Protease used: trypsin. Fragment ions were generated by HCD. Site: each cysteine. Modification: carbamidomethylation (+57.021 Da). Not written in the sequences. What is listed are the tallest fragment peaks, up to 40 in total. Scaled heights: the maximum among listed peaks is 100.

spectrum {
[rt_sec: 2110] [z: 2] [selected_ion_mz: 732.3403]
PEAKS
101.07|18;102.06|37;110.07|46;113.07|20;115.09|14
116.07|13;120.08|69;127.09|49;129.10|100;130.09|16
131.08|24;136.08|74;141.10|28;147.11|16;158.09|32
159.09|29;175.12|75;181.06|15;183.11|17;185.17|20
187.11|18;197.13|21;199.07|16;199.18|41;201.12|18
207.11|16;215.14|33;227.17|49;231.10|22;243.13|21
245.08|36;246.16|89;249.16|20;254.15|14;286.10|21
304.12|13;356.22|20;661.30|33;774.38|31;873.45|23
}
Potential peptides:
#1 ASSDTEVLWNDAR (fair)
Observed mass: 1462.666 Da
Fragment assignments: [(246.16, "y(2)"), (175.12, "y(1)"), (102.06, "Imm-E"), (661.30, "y(5)"), (158.09, "y(1)-NH3"), (774.38, "y(6)"), (159.09, "Imm-W"), (131.08, "a(2)"), (873.45, "y(7)")]